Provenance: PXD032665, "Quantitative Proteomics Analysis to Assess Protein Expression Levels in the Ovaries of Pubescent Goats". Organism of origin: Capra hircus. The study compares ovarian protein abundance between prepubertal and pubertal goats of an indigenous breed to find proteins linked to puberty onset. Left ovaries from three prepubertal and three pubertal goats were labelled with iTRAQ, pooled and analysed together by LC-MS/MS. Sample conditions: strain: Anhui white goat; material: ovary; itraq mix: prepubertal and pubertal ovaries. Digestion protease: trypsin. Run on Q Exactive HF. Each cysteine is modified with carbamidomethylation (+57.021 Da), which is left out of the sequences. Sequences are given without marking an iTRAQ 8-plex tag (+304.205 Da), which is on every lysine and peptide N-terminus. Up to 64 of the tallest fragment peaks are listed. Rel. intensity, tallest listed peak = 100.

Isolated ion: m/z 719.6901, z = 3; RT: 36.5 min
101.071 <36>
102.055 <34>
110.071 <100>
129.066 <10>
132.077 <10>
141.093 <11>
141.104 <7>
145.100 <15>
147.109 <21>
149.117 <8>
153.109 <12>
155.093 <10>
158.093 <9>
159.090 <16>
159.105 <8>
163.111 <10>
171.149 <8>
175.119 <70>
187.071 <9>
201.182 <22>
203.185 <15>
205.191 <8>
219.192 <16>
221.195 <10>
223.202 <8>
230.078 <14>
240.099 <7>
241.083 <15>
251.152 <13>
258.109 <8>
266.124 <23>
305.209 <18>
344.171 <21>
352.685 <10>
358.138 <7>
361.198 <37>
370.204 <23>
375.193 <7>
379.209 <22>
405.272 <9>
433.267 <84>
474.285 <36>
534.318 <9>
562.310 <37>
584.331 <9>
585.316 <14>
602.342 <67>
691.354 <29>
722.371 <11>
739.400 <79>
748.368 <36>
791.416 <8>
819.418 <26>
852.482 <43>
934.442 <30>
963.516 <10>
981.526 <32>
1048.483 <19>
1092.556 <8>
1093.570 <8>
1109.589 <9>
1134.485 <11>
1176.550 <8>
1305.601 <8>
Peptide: QEEGADNQELHQLWR, high, 99%
Intensity explained: 80%
Backbone bonds with an ion: 14 of 14
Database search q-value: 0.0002
Observed mass: 2156.048 Da
Stretches of unproven order: none
Assigned peaks:
101.07  immonium Q
102.06  immonium E
110.07  immonium H
129.07  internal-GA
158.09  y1-NH3
159.09  immonium W
175.12  y1
187.07  internal-EG
230.08  internal-DN
240.10  internal-QE-H2O
251.15  internal-LH
258.11  internal-QE
266.12  internal-HQ
344.17  y2-NH3
358.14  internal-DNQ
361.20  y2
370.20  y5++
379.21  internal-LHQ
405.27  a1
433.27  b1
474.29  y3
534.32  a2
562.31  b2
584.33  y4-H2O
585.32  y4-NH3
602.34  y4
691.35  b3
722.37  y5-NH3
739.40  y5
748.37  b4
791.42  a5
819.42  b5
852.48  y6
934.44  b6
963.52  y7-H2O
981.53  y7
1048.48  b7
1092.56  y8-NH3
1109.59  y8
1176.55  b8
1305.60  b9